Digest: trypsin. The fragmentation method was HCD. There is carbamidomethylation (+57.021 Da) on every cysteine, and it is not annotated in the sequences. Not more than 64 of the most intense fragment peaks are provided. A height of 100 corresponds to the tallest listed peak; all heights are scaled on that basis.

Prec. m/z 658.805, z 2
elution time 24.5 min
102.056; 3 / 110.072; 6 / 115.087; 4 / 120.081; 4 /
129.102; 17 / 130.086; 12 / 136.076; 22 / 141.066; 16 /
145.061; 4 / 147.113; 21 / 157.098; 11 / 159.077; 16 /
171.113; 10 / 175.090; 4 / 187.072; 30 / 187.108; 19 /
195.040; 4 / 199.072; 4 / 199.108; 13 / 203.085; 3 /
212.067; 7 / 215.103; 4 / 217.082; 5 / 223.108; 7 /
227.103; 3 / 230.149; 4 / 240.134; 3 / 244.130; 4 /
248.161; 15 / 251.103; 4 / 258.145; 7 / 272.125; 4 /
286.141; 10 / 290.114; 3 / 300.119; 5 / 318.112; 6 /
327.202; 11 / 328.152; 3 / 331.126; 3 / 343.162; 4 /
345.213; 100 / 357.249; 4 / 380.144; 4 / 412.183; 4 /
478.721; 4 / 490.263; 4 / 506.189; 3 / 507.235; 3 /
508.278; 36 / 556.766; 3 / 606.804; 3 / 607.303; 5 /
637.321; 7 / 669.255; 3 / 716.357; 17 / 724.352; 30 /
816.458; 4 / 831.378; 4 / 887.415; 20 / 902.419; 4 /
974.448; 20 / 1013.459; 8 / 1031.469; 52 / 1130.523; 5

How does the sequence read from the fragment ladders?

Precursor record: m/z 658.805 | charge 2+ | neutral mass 1315.595 Da.

Take water plus a proton (19.018) as the start and read the y series from the C-terminus:
y1 147.113: +128.095 = K
y2 248.161: +101.048 = T
y3 345.213: +97.052 = P
y4 508.278: +163.065 = Y
y5 637.321: +129.043 = E
y6 724.352: +87.031 = S
y7 887.415: +163.063 = Y
y8 974.448: +87.033 = S
y9 1031.469: +57.021 = G
Spacing between the final y ion and MH+: 285.13 = perhaps E + R, or V + W (order unknown)

The b-ion series, read from the N-terminus, with a start of 1.007 (one proton):
b? 187.072: +186.065 = perhaps W, or A + D, or E + G (order unknown)
b? 286.141: +99.069 = V
b? 343.162: +57.021 = G

Putting the steps together: [186.065]VGSYSEYPTK. This is not a full sequence.

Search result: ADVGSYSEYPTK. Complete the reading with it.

- AD: calculated 186.064, observed 186.065
Total: 1315.593 Da calculated, 1315.595 Da from the precursor.

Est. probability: 0.99
Assigned peaks: y3 345.213; y9 1031.469; y4 508.278; b2 187.072; y6 724.352; imm Y 136.076; y1 147.113; y7 887.415; y8 974.448; int. DV-CO 187.108; y1-H2O 129.102; a2 159.077; y2 248.161; int. PT 199.108; y1-NH3 130.086; y3-H2O 327.202; int. VG 157.098; b3 286.141; int. PT-CO 171.113; y9-H2O 1013.459; a3 258.145; y5 637.321; int. SY-CO 223.108; int. SE 217.082; int. YSE 380.144; int. VGS 244.130; int. DV 215.103; int. SY 251.103; int. DVG 272.125; y4-H2O 490.263; b4 343.162; y8-H2O^2 478.721; b5-H2O 412.183; int. SE-H2O 199.072; y2-H2O 230.149; int. GS 145.061; y9-H2O^2 507.235; y10-H2O^2 556.766; imm E 102.056